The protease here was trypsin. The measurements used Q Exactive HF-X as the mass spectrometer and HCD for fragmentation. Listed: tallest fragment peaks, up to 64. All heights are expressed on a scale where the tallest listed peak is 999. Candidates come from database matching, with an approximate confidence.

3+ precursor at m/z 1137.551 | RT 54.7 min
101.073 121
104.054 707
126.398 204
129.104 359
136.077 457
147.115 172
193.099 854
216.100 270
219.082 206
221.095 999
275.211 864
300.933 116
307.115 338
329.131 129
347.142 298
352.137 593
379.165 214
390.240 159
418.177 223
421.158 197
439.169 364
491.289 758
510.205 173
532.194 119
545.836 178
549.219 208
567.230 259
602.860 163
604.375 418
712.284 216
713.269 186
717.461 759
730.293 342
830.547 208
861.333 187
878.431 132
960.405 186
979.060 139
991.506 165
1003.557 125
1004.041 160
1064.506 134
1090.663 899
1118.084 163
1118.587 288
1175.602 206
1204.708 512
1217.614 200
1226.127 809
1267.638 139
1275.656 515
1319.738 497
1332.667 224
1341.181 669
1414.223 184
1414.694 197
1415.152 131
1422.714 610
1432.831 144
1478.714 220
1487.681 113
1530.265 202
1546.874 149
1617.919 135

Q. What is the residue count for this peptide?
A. A total of 29 residues.

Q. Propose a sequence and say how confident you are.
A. GYMSQYMVTDNDKMEANLDNPYILITDKK, almost certain, 99%

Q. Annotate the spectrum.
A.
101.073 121 Imm-Q
104.054 707 Imm-M
126.398 204 ?
129.104 359 y1-H2O
136.077 457 Imm-Y
147.115 172 y1
193.099 854 a2
216.100 270 int SQ
219.082 206 int MS
221.095 999 b2
275.211 864 y2
300.933 116 ?
307.115 338 ?
329.131 129 int MSQ-H2O
347.142 298 int MSQ
352.137 593 b3
379.165 214 int SQY
390.240 159 y3
418.177 223 ?
421.158 197 b4-H2O
439.169 364 b4
491.289 758 y4
510.205 173 int YMSQ
532.194 119 ?
545.836 178 y9^2
549.219 208 b5-H2O
567.230 259 b5
602.860 163 y10^2
604.375 418 y5
712.284 216 b6-H2O
713.269 186 b6-NH3
717.461 759 y6
730.293 342 b6
830.547 208 y7
861.333 187 b7
878.431 132 ?
960.405 186 b8
979.060 139 ?
991.506 165 ?
1003.557 125 y17^2
1004.041 160 ?
1064.506 134 ?
1090.663 899 y9
1118.084 163 y19^2
1118.587 288 y19^2 13C
1175.602 206 y20^2
1204.708 512 y10
1217.614 200 y21-NH3^2
1226.127 809 y21^2
1267.638 139 ?
1275.656 515 y22^2
1319.738 497 y11
1332.667 224 y23-NH3^2
1341.181 669 y23^2
1414.223 184 ?
1414.694 197 ?
1415.152 131 ?
1422.714 610 y24^2
1432.831 144 y12
1478.714 220 ?
1487.681 113 ?
1530.265 202 y26^2
1546.874 149 y13
1617.919 135 y14

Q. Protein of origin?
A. Chaperonin GroEL (groL, A0AB35G257, Leuconostoc gelidum), residues 196 to 224 (other genes whose proteins hold it: 2).

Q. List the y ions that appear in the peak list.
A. y1, y2, y3, y4, y5, y6, y7, y9, y10, y11, y12, y13, y14, y17, y19, y20, y21, y22, y23, y24 and y26.

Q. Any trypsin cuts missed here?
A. It contains 2, located after K13 and K28.

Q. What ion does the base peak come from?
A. That's b2 at m/z 221.095, in other words the first 2 residues (GY), charge 1+.